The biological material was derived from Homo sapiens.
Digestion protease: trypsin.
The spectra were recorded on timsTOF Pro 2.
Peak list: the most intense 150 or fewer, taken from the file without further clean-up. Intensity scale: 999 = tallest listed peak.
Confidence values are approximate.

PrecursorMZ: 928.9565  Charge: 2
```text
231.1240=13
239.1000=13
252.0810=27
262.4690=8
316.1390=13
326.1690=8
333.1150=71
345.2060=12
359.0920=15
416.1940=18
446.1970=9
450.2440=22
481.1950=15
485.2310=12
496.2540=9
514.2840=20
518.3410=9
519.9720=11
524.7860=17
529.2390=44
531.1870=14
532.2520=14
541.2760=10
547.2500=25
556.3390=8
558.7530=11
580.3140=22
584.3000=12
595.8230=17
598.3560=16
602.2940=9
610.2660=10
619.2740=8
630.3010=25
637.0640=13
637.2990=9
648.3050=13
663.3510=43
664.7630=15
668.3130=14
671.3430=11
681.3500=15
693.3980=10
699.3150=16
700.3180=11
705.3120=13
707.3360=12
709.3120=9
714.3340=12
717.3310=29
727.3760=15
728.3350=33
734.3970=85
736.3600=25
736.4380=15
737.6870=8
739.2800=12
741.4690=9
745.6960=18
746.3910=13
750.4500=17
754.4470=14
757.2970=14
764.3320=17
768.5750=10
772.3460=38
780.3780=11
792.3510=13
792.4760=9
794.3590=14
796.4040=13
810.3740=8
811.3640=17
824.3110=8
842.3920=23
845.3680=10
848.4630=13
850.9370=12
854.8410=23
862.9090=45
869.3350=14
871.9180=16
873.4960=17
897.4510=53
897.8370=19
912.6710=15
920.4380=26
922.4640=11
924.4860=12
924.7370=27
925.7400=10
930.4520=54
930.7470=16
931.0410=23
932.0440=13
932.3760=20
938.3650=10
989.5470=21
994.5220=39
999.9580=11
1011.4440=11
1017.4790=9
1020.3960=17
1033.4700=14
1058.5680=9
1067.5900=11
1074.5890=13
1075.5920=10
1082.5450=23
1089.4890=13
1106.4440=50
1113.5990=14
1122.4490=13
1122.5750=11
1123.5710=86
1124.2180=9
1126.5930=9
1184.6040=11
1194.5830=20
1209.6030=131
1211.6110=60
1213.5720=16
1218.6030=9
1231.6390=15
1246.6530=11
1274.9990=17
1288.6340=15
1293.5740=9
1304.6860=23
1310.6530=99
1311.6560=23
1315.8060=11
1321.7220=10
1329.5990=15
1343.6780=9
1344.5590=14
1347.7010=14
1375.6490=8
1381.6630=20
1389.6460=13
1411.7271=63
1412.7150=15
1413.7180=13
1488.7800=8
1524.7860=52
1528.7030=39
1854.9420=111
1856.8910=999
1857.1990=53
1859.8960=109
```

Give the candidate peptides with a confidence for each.
M(ox)GQLTTSGAM(ox)LANVFQR
Confidence: almost certain

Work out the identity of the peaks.
450.2440 y3 +FQR | 663.3510 y5 +NV | 734.3970 y6 +A | 994.5220 y8 +M(ox)L | 1122.5750 y10 +GA | 1209.6030 y11 +S | 1310.6530 y12 +T | 1411.7271 y13 +T | 1524.7860 y14 +L | 547.2500 b5 | 648.3050 b6 +T | 792.3510 b8 +SG | 1058.5680 y10-CH4SO | 1246.6530 y12-CH4SO | 1347.7010 y13-CH4SO | 529.2390 b5-H2O | 584.3000 b6-CH4SO | 630.3010 b6-H2O | 717.3310 b7-H2O | 845.3680 b9-H2O | 1389.6460 b14-H2O | 920.4380 precursor-NH3^2 | 1856.8910 precursor | 1311.6560 y12+i

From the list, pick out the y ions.
y3, y5, y6, y8, y10, y11, y12, y13 and y14.